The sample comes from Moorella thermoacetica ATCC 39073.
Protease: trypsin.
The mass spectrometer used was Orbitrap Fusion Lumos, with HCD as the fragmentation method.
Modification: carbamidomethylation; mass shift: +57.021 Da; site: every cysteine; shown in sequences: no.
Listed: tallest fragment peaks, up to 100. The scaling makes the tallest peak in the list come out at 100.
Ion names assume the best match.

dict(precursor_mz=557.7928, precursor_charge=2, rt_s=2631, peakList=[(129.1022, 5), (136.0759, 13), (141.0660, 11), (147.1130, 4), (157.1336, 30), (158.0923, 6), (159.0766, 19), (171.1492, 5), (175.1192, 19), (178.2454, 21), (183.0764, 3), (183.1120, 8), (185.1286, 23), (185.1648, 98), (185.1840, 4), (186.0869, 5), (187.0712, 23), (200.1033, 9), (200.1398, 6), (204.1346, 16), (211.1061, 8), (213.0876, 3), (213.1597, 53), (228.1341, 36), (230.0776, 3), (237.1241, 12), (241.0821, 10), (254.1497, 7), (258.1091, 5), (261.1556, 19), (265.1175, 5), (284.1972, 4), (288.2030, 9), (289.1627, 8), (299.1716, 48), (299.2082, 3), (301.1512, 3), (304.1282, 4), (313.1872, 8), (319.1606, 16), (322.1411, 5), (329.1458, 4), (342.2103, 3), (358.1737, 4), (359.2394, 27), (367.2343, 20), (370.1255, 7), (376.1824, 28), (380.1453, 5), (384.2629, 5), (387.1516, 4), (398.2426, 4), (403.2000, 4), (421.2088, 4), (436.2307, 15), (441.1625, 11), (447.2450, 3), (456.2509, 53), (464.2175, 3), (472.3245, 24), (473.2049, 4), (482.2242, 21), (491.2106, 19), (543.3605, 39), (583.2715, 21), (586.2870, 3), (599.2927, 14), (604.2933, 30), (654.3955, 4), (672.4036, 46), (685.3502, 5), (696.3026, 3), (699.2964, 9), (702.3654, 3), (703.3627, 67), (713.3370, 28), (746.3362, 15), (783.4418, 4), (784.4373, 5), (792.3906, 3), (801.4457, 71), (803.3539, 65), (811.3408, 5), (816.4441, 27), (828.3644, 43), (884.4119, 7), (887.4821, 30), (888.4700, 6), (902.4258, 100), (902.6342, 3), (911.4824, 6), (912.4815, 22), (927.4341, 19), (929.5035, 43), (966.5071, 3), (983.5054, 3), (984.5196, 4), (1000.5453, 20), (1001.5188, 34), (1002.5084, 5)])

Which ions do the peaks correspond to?
902.4258 y8
185.1648 a2
803.3539 y7
213.1597 b2
482.2242 y4
583.2715 y5
319.1606 y3
204.1346 y2
746.3362 y6
136.0759 immonium Y
884.4119 y8-H2O
380.1453 internal TYD
129.1022 y1-H2O
322.1411 internal GYT
421.2088 internal VGYT
147.1130 y1
304.1282 internal GYT-H2O
464.2175 y4-H2O
301.1512 y3-H2O

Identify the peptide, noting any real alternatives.
IVVGYTYDGK
Confidence in the match: near certain, 99%